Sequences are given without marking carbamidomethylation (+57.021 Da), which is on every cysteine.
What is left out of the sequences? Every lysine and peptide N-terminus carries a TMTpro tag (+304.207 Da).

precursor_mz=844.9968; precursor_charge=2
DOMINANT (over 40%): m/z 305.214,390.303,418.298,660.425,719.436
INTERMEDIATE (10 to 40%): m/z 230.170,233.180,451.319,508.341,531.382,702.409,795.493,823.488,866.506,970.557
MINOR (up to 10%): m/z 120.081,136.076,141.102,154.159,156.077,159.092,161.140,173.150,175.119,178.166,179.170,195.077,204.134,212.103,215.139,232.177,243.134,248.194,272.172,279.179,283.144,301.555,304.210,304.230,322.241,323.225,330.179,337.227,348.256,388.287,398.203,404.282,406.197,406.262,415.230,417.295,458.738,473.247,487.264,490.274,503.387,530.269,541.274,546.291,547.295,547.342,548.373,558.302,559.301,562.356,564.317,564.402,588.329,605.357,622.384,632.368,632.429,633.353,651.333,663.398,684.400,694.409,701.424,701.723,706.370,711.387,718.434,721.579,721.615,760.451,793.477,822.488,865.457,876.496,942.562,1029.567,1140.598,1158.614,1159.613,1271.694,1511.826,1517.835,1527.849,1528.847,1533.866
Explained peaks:
  451.319 y1 +K
  508.341 y2 +G
  622.384 y3 +N
  719.436 y4 +P
  866.506 y5 +F
  1029.567 y6 +Y
  1158.614 y7 +E
  1271.694 y8 +L
  418.298 b1 +I
  531.382 b2 +L
  660.425 b3 +E
  823.488 b4 +Y
  970.557 b5 +F
  605.357 y3-NH3
  701.424 y4-H2O
  702.409 y4-NH3
  1140.598 y7-H2O
  390.303 a1
  503.387 a2
  632.429 a3
  795.493 a4
  942.562 a5
  212.103 internal PN
  215.139 internal LE-CO
  243.134 internal LE
  406.197 internal LEY
  120.081 F immonium
  136.076 Y immonium
  305.214 tag ion
  1159.613 y7+i
ID: ILEYFPNGK - high
Modifications: only the fixed ones
Chemical formula: C68[13C]14H127N13[15N]4O20
Precursor error: -0.2 ppm
Matched intensity: 75%
Backbone bonds with an ion: 8 of 8
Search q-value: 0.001
Source protein: CD48 antigen (Cd48, P10252)
Location: 64-72
Measured neutral mass: 1687.979 Da

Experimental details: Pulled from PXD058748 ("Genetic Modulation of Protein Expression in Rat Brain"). The sample was taken from Rattus norvegicus. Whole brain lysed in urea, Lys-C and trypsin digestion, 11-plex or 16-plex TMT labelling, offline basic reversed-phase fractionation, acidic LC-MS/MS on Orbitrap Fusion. Sample details: material: whole brain. Digestion of the proteins employed trypsin. Spectra were acquired by HCD fragmentation; the instrument was Orbitrap Fusion.